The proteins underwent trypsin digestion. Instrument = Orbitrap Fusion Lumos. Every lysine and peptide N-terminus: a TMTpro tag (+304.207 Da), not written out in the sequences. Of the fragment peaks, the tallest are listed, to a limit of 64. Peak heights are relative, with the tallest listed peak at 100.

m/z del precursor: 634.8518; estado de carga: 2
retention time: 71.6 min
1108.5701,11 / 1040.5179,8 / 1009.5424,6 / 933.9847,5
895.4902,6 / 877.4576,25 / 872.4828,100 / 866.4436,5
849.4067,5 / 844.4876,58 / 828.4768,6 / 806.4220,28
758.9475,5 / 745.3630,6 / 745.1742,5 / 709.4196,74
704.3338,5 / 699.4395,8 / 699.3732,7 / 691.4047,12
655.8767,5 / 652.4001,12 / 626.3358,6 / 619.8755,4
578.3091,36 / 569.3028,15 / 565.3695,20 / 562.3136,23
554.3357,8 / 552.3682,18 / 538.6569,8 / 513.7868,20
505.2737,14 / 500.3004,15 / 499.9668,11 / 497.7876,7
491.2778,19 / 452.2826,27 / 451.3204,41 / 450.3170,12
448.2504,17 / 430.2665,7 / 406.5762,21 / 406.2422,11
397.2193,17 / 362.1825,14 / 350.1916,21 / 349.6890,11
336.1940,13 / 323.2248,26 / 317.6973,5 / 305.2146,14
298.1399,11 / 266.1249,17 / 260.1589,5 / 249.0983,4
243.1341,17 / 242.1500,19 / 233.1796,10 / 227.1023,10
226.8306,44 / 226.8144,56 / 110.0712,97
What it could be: {"FLSGYHQL": 0.99}
PTMs: only the fixed ones; Chemical formula: C54[13C]7H90N12[15N]2O15; Precursor mass error: +0.4 ppm; Backbone bonds with an ion: 7 of 7
Marked peaks: {"110.0712": "immonium H", "242.1500": "y2-H2O", "243.1341": "y2-NH3", "260.1589": "y2", "305.2146": "intact tag", "397.2193": "y3", "452.2826": "b1", "505.2737": "b6²⁺", "565.3695": "b2", "569.3028": "b7²⁺", "626.3358": "parent-NH3²⁺", "652.4001": "b3", "691.4047": "b4-H2O", "704.3338": "y6", "709.4196": "b4", "844.4876": "a5", "872.4828": "b5", "1009.5424": "b6"}